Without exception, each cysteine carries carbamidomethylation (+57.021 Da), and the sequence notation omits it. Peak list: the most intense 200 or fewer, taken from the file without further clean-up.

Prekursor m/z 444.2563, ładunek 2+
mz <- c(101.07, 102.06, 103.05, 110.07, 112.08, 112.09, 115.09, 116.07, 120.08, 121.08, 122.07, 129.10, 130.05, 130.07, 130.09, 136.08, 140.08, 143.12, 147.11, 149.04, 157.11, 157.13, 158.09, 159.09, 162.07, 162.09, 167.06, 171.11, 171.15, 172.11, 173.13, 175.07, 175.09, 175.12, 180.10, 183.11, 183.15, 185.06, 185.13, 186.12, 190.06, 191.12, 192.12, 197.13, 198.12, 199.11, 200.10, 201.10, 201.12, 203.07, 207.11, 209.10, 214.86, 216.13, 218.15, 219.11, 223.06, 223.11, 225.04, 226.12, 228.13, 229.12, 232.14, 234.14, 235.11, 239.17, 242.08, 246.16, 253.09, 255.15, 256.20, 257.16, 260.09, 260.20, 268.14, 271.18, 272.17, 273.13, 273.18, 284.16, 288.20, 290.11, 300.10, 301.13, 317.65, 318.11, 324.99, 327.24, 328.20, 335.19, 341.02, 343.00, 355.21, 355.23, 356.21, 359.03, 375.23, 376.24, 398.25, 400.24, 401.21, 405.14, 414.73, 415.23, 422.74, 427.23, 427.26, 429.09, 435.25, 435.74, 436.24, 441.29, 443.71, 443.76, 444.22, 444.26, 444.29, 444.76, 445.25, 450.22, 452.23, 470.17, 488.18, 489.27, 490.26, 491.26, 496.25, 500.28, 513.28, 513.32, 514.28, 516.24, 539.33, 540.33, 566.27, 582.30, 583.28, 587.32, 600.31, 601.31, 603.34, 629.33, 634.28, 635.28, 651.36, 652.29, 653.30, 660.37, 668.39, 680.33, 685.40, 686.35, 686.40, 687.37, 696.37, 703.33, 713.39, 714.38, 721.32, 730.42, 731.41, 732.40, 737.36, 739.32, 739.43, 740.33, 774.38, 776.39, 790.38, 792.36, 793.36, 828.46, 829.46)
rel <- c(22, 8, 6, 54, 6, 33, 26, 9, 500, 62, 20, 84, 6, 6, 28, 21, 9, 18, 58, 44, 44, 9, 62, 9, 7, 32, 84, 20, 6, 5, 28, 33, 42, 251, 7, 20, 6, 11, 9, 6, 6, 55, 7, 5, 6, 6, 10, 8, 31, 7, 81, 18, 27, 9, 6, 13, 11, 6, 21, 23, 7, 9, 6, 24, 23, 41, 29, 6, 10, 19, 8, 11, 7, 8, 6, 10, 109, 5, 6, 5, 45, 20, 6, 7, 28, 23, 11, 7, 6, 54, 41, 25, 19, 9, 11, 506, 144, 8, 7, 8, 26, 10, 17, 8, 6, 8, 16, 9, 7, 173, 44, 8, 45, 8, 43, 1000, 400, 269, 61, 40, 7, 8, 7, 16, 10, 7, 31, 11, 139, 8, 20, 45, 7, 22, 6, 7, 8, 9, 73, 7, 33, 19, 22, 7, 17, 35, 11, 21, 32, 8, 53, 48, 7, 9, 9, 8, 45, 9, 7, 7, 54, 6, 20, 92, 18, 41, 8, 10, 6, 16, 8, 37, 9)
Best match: RAGLDSLR
Match confidence: probable, 85%
Alternatives: RQVESLR (outside chance, 15%)
Modifications: none
Error: -0.5 ppm
Explained intensity: 40%
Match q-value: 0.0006
Source protein: Extracellular calcium-sensing receptor (CASR, A0A2B4SN39)
Protein positions: 234-241
Organism: Stylophora pistillata
Observed mass: 886.498 Da
Termini: one end was not made by the enzyme
Order not fixed by the main ion series: none
Peaks accounted for for the leading candidate: 175.12: y1, 288.20: y2, 375.23: y3, 490.26: y4, 603.34: y5, 660.37: y6, 731.41: y7, 398.25: b4, 513.28: b5, 600.31: b6, 713.39: b7, 157.11: y1-H2O, 158.09: y1-NH3, 271.18: y2-NH3, 714.38: y7-NH3, 268.14: b3-NH3, 191.12: b4-NH3^2, 496.25: b5-NH3, 582.30: b6-H2O, 583.28: b6-NH3, 696.37: b7-NH3, 685.40: a7, 435.25: p-H2O^2, 435.74: p-NH3^2, 444.26: p^2, 112.09: Imm-R-NH3, 376.24: y3 13C, 436.24: p-NH3^2 13C, 444.76: p^2 13C, 514.28: b5 13C, 601.31: b6 13C, 686.40: a7 13C, 732.40: y7 13C

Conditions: Peptides were produced with trypsin as the protease. Tandem mass spectra were obtained on Q Exactive HF.